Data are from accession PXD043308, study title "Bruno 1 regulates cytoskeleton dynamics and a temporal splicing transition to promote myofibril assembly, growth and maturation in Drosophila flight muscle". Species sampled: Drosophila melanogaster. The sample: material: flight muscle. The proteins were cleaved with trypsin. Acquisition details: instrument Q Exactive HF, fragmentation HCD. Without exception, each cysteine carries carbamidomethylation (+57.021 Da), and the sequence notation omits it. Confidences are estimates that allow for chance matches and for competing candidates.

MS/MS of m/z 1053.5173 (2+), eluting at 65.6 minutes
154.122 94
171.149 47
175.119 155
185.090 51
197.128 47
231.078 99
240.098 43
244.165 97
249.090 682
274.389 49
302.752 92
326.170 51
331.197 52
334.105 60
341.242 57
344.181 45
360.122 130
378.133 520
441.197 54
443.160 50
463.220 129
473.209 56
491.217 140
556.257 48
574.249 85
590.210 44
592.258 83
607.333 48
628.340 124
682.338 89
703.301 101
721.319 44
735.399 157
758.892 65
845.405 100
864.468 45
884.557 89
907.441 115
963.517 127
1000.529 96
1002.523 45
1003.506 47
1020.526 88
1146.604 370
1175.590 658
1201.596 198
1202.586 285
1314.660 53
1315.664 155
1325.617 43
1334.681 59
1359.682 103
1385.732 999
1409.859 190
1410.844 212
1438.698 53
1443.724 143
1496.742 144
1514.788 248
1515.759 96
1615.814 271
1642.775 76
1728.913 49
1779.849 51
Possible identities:
1. M(+15.99)TEITEPIPDIDQLYSPK - 0.99
Bond coverage: 11 of 17
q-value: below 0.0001
Stretches of unproven order: M1-T2, P7-I8, P9-D10, I11-D12, L14-Y15, P17-K18
Annotated peaks: b2-CH4SO = 185.090; b2-H2O = 231.078; y2 = 244.165; b2 = 249.090; int(IPD) = 326.170; y3 = 331.197; int(TEI) = 344.181; b3-H2O = 360.122; b3 = 378.133; int(PDID) = 441.197; a4 = 463.220; b4-H2O = 473.209; b4 = 491.217; b5-H2O = 574.249; b5 = 592.258; y5 = 607.333; int(PDIDQL) = 682.338; b6-H2O = 703.301; b6 = 721.319; y6 = 735.399; y8 = 963.517; y10 = 1175.590; y12 = 1385.732; y13-H2O = 1496.742; y13 = 1514.788; y14 = 1615.814; y15 = 1728.913